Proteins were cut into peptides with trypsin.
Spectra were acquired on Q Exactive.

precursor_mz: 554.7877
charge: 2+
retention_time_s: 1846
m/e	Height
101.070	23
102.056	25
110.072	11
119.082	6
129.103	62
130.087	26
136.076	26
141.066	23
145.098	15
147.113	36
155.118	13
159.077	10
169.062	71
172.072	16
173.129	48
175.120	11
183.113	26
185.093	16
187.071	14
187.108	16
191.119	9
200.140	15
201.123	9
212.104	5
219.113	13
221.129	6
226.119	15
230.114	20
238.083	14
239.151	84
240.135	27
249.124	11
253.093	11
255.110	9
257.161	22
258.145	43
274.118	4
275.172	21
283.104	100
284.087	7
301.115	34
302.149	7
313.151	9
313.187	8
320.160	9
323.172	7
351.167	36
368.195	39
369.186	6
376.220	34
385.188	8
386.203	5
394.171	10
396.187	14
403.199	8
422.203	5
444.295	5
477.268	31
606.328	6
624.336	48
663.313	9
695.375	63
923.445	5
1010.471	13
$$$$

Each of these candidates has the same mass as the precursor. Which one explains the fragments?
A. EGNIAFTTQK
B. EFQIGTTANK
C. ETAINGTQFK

A. A count of matched b and y ions gives 8 for A, 1 for B and 1 for C.

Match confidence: firm, 99%
Assignments:
101.070	Imm-Q
102.056	a1
129.103	y1-H2O
130.087	y1-NH3
147.113	y1
159.077	a2
169.062	b2-H2O
172.072	GN internal
187.071	b2
191.119	AF-CO internal
212.104	TQ-H2O internal
219.113	AF internal
221.129	FT-CO internal
230.114	TQ internal
249.124	FT internal
257.161	y2-H2O
258.145	y2-NH3
275.172	y2
283.104	b3-H2O
284.087	b3-NH3
301.115	b3
302.149	AFT-H2O internal
320.160	AFT internal
376.220	y3
396.187	b4-H2O
477.268	y4
606.328	y5-H2O
624.336	y5
695.375	y6